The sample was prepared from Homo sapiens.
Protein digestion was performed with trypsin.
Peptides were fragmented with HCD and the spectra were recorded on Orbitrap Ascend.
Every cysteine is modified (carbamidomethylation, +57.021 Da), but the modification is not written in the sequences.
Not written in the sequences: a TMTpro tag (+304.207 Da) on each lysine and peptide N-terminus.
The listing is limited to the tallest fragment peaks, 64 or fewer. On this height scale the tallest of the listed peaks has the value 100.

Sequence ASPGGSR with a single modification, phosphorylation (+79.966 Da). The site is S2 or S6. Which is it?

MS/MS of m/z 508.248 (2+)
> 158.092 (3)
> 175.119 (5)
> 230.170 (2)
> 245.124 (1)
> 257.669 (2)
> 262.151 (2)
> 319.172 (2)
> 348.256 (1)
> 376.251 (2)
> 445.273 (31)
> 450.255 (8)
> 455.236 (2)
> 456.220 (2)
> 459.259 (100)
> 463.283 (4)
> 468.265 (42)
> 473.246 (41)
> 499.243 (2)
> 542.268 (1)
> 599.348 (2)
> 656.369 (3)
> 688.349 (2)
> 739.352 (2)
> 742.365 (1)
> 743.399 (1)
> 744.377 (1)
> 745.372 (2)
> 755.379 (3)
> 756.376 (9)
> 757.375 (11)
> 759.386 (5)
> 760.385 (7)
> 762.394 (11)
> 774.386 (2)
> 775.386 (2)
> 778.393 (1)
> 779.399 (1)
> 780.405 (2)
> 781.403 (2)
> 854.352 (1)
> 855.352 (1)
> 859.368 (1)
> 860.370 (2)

The answer is S2, corresponding to AS[+79.9663]PGGSR. Ion(s) y2 at 262.151, y3 at 319.172 and y5 at 473.246: match for S2, no match for S6.

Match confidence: firm, 99%
What each peak is: 158.092: y1-NH3, 175.119: y1, 245.124: y2-NH3, 262.151: y2, 319.172: y3, 348.256: a1, 376.251: b1, 445.273: b2-H3PO4, 455.236: y5-H2O, 456.220: y5-NH3, 459.259: p-H3PO4++, 473.246: y5, 499.243: p-H2O++, 542.268: y6-H3PO4, 599.348: b4-H3PO4, 656.369: b5-H3PO4, 743.399: b6-H3PO4